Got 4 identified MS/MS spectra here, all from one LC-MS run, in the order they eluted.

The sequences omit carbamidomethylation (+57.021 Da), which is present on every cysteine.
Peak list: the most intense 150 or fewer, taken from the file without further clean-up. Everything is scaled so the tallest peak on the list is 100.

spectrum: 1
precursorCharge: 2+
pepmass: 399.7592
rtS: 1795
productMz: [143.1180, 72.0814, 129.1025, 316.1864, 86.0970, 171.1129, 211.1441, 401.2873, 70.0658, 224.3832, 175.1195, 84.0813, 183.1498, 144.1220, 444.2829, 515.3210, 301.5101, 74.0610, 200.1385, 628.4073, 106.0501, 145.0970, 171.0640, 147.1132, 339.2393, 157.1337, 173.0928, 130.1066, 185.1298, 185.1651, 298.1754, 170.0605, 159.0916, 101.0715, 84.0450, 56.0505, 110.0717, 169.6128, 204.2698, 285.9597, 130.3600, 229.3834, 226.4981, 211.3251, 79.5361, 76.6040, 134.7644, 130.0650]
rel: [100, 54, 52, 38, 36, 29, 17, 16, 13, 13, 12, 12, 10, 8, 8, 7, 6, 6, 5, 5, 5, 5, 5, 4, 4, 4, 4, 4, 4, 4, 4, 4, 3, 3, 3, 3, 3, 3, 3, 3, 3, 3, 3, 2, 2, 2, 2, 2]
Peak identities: 106.0501: y1, 316.1864: y3, 444.2829: y4, 515.3210: y5, 628.4073: y6, 171.1129: b2, 298.1754: y3-H2O, 143.1180: a2, 157.1337: LA-CO internal, 183.1498: PL-CO internal, 185.1298: LA internal, 200.1385: AK internal, 211.1441: PL internal, 339.2393: KPL internal, 70.0658: Imm-P, 72.0814: Imm-V, 84.0813: Imm-K-NH3, 86.0970: Imm-L/I, 144.1220: a2 iso1
Top candidate: AVLAKPLS
Estimated probability: 98%

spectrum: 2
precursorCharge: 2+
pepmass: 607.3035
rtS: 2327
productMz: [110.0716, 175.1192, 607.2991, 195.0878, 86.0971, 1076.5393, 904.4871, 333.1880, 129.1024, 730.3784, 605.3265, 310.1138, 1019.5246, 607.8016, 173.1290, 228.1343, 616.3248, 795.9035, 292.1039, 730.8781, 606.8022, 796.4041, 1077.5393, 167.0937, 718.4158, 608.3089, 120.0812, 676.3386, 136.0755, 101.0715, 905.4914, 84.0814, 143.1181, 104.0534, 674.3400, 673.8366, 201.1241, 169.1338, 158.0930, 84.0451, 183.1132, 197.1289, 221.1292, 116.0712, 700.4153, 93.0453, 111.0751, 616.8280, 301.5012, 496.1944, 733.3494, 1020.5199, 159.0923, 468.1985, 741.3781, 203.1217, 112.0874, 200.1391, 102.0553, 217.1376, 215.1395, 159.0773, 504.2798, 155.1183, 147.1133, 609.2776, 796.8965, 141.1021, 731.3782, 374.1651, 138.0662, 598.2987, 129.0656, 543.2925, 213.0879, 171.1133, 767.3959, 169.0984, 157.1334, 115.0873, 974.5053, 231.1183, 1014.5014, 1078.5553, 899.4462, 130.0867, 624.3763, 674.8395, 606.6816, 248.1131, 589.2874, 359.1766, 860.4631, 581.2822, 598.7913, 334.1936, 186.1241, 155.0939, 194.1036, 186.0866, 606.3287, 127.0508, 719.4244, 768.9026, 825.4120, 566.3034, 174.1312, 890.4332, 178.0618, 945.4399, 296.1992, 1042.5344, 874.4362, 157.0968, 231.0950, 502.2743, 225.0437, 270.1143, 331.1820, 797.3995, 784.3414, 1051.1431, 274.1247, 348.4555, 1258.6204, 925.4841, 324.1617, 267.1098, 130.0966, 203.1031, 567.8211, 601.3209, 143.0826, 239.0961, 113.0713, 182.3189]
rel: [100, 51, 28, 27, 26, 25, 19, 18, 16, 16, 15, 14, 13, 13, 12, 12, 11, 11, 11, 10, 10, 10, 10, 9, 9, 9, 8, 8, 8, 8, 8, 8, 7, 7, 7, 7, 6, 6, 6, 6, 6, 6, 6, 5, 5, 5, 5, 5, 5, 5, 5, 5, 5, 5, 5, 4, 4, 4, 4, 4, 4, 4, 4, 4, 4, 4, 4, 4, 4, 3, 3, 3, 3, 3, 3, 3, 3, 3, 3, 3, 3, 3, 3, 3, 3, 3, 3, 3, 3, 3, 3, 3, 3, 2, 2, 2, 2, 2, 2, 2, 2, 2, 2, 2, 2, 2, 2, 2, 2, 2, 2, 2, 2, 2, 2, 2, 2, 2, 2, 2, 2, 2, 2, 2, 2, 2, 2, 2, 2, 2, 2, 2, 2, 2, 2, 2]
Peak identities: 175.1192: y1, 504.2798: y4, 605.3265: y5, 718.4158: y6, 904.4871: y7, 1019.5246: y8, 1076.5393: y9, 195.0878: b2, 310.1138: b3, 496.1944: b4, 609.2776: b5, 158.0930: y1-NH3, 374.1651: y3-NH3, 292.1039: b3-H2O, 167.0937: a2, 468.1985: a4, 581.2822: a5, 598.2987: precursor-H2O^2, 598.7913: precursor-NH3^2, 607.2991: precursor^2, 197.1289: IT-H2O internal, 215.1395: IT internal, 86.0971: Imm-L/I, 110.0716: Imm-H, 112.0874: Imm-R-NH3, 159.0923: Imm-W, 111.0751: Imm-H iso1, 606.3287: y5 iso1, 607.8016: precursor^2 iso1, 608.3089: precursor^2 iso2, 719.4244: y6 iso1, 905.4914: y7 iso1, 1020.5199: y8 iso1, 1077.5393: y9 iso1
Top candidate: HGDWITITDR
Estimated probability: 99%

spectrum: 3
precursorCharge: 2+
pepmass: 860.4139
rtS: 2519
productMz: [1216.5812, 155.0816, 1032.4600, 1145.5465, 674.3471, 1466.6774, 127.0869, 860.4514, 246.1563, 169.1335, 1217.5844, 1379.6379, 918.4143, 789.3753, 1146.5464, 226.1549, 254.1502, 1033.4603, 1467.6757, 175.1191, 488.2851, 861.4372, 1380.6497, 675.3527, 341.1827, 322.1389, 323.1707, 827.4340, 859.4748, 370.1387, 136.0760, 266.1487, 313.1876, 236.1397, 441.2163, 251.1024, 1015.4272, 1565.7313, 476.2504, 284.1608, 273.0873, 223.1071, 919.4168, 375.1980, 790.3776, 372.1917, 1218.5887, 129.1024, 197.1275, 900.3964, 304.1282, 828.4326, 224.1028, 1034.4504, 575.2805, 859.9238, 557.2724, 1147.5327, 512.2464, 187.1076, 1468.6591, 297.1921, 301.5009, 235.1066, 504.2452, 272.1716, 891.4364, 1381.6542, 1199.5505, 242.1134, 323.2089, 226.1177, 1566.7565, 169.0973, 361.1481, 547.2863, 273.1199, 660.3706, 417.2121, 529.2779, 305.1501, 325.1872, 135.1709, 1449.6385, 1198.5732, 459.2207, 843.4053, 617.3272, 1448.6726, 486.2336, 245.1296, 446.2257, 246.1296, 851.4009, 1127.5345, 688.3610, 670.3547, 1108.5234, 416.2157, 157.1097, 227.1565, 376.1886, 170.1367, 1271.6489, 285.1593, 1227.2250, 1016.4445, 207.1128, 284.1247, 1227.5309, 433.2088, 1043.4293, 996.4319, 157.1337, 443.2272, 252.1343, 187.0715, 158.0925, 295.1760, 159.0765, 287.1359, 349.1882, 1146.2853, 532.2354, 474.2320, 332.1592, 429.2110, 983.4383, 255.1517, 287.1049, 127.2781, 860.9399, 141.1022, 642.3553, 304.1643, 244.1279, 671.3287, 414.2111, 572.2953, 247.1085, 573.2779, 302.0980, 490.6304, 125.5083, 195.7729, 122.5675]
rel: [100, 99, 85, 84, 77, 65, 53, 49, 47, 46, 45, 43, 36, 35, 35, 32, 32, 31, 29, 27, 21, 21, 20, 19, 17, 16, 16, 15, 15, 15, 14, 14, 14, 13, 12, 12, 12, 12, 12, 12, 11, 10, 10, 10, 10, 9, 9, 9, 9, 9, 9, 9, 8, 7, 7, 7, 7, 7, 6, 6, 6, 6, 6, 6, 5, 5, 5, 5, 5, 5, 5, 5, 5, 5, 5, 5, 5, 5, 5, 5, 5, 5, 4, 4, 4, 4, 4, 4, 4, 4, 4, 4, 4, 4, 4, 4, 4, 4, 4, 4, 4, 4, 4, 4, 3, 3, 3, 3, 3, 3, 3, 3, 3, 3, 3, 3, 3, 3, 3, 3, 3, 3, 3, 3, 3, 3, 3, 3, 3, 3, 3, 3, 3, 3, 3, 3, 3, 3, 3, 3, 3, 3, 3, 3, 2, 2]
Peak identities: 175.1191: y1, 246.1563: y2, 375.1980: y3, 488.2851: y4, 617.3272: y5, 674.3471: y6, 789.3753: y7, 918.4143: y8, 1032.4600: y9, 1145.5465: y10, 573.2779: y10^2, 1216.5812: y11, 1379.6379: y12, 1466.6774: y13, 1565.7313: y14, 155.0816: b2, 254.1502: b3, 341.1827: b4, 504.2452: b5, 575.2805: b6, 688.3610: b7, 157.1097: y1-H2O, 158.0925: y1-NH3, 1015.4272: y9-NH3, 1127.5345: y10-H2O, 1198.5732: y11-H2O, 1199.5505: y11-NH3, 1448.6726: y13-H2O, 1449.6385: y13-NH3, 236.1397: b3-H2O, 323.1707: b4-H2O, 486.2336: b5-H2O, 557.2724: b6-H2O, 670.3547: b7-H2O, 127.0869: a2, 226.1549: a3, 313.1876: a4, 476.2504: a5, 547.2863: a6, 660.3706: a7, 851.4009: precursor-H2O^2, 159.0765: GE-CO internal, 169.0973: VS-H2O internal, 169.1335: PV-CO internal, 187.0715: GE internal, 187.1076: VS internal, 197.1275: PV internal, 207.1128: YA-CO internal, 223.1071: SY-CO internal, 235.1066: YA internal, 251.1024: SY internal, 266.1487: PVS-H2O internal, 284.1608: PVS internal, 302.0980: EDG internal, 304.1282: SYA-H2O internal, 322.1389: SYA internal, 136.0760: Imm-Y, 170.1367: PV-CO internal iso1, 227.1565: a3 iso1, 255.1517: b3 iso1, 675.3527: y6 iso1, 790.3776: y7 iso1, 919.4168: y8 iso1, 1033.4603: y9 iso1, 1146.5464: y10 iso1, 1217.5844: y11 iso1, 1218.5887: y11 iso2, 1380.6497: y12 iso1, 1381.6542: y12 iso2, 1467.6757: y13 iso1
Top candidate: GPVSYALNEDGELEAR
Estimated probability: 99%

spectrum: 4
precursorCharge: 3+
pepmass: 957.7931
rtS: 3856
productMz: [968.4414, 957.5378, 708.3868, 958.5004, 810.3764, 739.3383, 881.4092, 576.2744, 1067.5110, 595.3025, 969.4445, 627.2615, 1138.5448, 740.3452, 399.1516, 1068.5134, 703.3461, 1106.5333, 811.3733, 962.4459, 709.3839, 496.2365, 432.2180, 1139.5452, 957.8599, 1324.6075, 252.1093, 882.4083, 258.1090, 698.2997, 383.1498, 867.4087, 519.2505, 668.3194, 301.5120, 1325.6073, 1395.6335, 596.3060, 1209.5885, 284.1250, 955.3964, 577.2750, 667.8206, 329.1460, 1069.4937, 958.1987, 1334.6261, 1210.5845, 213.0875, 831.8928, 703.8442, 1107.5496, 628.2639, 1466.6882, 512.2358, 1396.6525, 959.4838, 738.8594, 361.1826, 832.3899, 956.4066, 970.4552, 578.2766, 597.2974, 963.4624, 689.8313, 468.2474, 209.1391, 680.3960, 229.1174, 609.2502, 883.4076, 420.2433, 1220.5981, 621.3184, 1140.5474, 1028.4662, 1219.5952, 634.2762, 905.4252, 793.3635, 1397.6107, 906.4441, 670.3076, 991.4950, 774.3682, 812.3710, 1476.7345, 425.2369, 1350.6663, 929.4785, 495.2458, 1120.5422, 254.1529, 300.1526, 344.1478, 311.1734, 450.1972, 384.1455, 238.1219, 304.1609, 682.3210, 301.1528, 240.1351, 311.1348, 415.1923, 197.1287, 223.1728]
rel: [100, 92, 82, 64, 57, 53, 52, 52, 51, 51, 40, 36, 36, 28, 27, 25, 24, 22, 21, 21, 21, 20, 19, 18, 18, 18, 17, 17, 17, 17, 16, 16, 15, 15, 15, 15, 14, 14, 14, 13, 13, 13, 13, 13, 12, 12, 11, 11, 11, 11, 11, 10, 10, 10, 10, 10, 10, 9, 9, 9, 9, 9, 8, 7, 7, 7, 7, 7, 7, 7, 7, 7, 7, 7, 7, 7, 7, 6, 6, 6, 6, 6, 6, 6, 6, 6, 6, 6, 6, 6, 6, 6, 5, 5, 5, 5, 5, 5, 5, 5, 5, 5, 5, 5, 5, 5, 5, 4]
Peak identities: 304.1609: y2, 361.1826: y3, 432.2180: y4, 519.2505: y5, 576.2744: y6, 739.3383: y7, 810.3764: y8, 881.4092: y9, 968.4414: y10, 1067.5110: y11, 1138.5448: y12, 1209.5885: y13, 1324.6075: y14, 1395.6335: y15, 1466.6882: y16, 252.1093: b2, 383.1498: b3, 496.2365: b4, 595.3025: b5, 708.3868: b6, 991.4950: b9, 1106.5333: b10, 1219.5952: b11, 1334.6261: b12, 667.8206: b12^2, 703.3461: b13^2, 1476.7345: b14, 738.8594: b14^2, 774.3682: b15^2, 831.8928: b16^2, 867.4087: b17^2, 415.1923: y4-NH3, 1120.5422: y12-H2O, 213.0875: PD internal, 229.1174: DL internal, 258.1090: DAA internal, 284.1250: PDA internal, 300.1526: ADL internal, 329.1460: DAAA internal, 344.1478: DLD internal, 399.1516: PDAD internal, 425.2369: VLPD internal, 512.2358: PDADL internal, 627.2615: PDADLD internal, 577.2750: y6 iso1, 578.2766: y6 iso2, 596.3060: b5 iso1, 628.2639: PDADLD internal iso1, 668.3194: b12^2 iso1, 703.8442: b13^2 iso1, 709.3839: b6 iso1, 740.3452: y7 iso1, 811.3733: y8 iso1, 812.3710: y8 iso2, 832.3899: b16^2 iso1, 882.4083: y9 iso1, 883.4076: y9 iso2, 969.4445: y10 iso1, 970.4552: y10 iso2, 1068.5134: y11 iso1, 1139.5452: y12 iso1, 1140.5474: y12 iso2, 1210.5845: y13 iso1, 1220.5981: b11 iso1, 1325.6073: y14 iso1
Top candidate: NHMLVLPDADLDAAADAAVSAAYGSAGER
Estimated probability: 99%

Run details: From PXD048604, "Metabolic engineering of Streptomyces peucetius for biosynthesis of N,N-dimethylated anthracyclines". The sample was obtained from Streptomyces peucetius subsp. caesius. Digested with trypsin. Setup: Q Exactive HF, HCD.